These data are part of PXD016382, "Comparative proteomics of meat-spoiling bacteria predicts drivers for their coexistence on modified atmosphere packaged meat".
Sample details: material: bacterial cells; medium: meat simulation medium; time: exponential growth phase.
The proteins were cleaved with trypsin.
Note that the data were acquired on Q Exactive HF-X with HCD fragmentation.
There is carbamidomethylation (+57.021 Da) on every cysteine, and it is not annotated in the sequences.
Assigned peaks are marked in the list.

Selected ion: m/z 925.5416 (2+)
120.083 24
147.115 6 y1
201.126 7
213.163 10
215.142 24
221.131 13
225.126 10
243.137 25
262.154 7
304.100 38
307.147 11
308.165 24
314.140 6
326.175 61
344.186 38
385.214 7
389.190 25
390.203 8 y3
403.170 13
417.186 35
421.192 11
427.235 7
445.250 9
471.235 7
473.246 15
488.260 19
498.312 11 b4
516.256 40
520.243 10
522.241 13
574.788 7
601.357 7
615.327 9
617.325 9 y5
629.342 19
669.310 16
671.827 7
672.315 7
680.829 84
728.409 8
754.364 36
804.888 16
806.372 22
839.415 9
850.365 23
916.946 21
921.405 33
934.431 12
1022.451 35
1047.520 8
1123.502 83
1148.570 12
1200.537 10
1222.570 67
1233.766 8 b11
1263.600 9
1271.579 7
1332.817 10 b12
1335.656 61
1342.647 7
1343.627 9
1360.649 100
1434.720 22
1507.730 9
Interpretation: RLLDLNAPNIIVQNEK (good, 90%)
PTMs: none; Molecular formula: C81H140N24O25; Calculated mass: 1849.0421 Da; Error: +14.3 ppm; Precursor neutral mass: 1849.069 Da; Residues whose order the peaks leave open: R1-D4, L5-I11, N14-E15
Likely also present: GMDIVIVTTANTDEESR, charge 2, m/z 925.96; its peaks: 262.154 y2 | 304.100 b3 | 417.186 b4 | 516.256 b5 | 520.243 y4 | 629.342 b6 | 728.409 b7 | 850.365 y7 | 921.405 y8 | 1022.451 y9 | 1123.502 y10 | 1222.570 y11 | 1335.656 y12 | 1434.720 y13